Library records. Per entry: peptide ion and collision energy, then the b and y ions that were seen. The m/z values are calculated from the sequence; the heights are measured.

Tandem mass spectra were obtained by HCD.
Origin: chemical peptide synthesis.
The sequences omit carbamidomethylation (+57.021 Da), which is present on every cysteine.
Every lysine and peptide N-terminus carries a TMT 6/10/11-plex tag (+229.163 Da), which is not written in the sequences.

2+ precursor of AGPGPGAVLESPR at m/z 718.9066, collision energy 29
1165.641,42 [b11]
1136.606,79 [y12]
1079.584,64 [y11]
1078.609,100 [b10]
982.532,10 [y10]
949.567,12 [b9]
925.510,12 [y9]
836.483,33 [b8]
737.414,11 [b7]
568.807,28 [y12++]
512.303,11 [b4]
359.204,78 [y3]
358.229,46 [b2]
301.207,61 [b1]
272.172,10 [y2]
175.119,14 [y1]

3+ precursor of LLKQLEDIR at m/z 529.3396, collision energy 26
706.450,2 [b8++]
649.908,100 [b7++]
592.394,2 [b6++]
288.203,46 [y2]
175.119,2 [y1]

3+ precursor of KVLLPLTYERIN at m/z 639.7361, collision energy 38
1330.773,1 [y11]
1231.704,2 [y10]
1118.620,5 [y9]
1005.536,26 [y8]
912.665,7 [b4]
908.484,5 [y7]
799.581,8 [b3]
795.400,10 [y6]
694.352,4 [y5]
693.960,1 [b8++]
686.497,5 [b2]
612.428,10 [b7++]
587.428,5 [b1]
561.904,10 [b6++]
531.289,2 [y4]
505.362,4 [b5++]
503.272,2 [y8++]
456.836,54 [b4++]
402.246,6 [y3]
400.294,100 [b3++]
343.752,38 [b2++]
294.218,15 [b1++]
246.145,1 [y2]
133.061,3 [y1]

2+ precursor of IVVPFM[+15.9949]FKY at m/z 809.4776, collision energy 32
1275.701,11 [y8]
1176.632,10 [y7]
1079.616,1 [b7]
1077.564,41 [y6]
932.548,2 [b6]
833.443,3 [y4]
785.512,5 [b5]
718.941,11 [b8++]
686.407,10 [y3]
638.444,1 [b4]
588.820,1 [y7++]
541.391,100 [b3]
539.339,6 [y2]
442.323,67 [b2]
343.254,42 [b1]

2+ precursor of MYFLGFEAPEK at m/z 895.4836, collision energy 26
1429.756,28 [y10]
1414.691,14 [b10]
1266.693,26 [y9]
1188.596,58 [b8]
1119.625,35 [y8]
1117.559,52 [b7]
1006.541,84 [y7]
988.516,27 [b6]
949.519,22 [y6]
841.448,28 [b5]
802.451,37 [y5]
784.427,69 [b4]
673.408,70 [y4]
671.342,50 [b3]
602.371,100 [y3]
524.274,49 [b2]
376.276,43 [y1]
361.211,42 [b1]

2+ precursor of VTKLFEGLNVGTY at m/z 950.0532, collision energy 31
1460.888,2 [b9]
1346.845,3 [b8]
1233.761,2 [b7]
1176.739,4 [b6]
1047.697,3 [b5]
900.628,4 [b4]
859.516,26 [b12++]
808.992,35 [b11++]
787.544,3 [b3]
780.482,62 [b10++]
730.948,100 [b9++]
673.926,19 [b8++]
617.384,11 [b7++]
588.873,16 [b6++]
553.262,2 [y5]
439.219,1 [y4]
430.286,2 [b2]
340.150,2 [y3]
329.239,5 [b1]
283.129,4 [y2]
182.081,3 [y1]